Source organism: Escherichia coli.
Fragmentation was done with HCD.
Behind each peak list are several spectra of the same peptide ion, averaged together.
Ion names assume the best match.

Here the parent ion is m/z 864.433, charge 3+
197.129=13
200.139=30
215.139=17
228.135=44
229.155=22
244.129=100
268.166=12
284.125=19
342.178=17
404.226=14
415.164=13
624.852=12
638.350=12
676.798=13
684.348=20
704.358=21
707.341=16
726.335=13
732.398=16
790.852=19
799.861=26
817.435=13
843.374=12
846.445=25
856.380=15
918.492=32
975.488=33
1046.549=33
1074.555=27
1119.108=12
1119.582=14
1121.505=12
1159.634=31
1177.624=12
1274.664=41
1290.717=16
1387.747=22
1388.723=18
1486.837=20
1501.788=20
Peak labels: [(404.226, "y3"), (707.341, "b6"), (732.398, "y7"), (846.445, "y8"), (975.488, "y9"), (1074.555, "y10")]
Best candidate: LIEYGMPGEM(+15.99)PVAIVENGTAVTQR
Confidence: 0.75
Other contenders: LIEYGM(+15.99)PGEMPVAIVENGTAVTQR (0.05)